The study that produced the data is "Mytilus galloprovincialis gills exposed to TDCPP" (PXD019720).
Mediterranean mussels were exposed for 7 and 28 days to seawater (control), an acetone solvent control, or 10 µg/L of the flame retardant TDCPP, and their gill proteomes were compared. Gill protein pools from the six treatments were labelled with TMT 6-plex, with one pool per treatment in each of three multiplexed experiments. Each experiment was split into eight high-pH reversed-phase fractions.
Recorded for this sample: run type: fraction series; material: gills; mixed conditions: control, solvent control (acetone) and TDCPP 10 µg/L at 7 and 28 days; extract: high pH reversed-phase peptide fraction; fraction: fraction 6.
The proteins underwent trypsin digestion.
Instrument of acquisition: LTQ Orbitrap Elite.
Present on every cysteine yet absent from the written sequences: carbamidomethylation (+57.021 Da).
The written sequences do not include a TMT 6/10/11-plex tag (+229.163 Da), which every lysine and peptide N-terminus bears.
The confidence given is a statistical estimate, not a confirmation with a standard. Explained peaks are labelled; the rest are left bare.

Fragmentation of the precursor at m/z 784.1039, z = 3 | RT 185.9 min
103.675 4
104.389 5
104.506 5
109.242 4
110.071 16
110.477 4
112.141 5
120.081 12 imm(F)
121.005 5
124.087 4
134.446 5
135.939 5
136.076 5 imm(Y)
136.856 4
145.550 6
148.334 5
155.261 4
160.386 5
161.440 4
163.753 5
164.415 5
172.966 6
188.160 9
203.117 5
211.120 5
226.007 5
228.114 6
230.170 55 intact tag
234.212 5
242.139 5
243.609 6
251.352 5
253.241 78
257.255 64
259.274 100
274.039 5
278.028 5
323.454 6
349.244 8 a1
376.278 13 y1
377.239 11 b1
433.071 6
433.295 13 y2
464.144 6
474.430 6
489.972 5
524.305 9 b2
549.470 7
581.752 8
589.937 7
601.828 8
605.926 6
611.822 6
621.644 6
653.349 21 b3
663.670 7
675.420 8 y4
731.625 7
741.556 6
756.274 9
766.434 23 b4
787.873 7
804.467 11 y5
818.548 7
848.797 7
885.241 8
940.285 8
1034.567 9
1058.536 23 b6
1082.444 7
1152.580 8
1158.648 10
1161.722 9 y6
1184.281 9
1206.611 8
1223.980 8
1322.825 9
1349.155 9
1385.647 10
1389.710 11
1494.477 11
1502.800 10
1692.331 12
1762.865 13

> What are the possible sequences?
FFELYEMKEEIGK (confident)

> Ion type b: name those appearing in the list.
b1, b2, b3, b4 and b6.

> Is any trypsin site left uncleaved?
1, located after K8.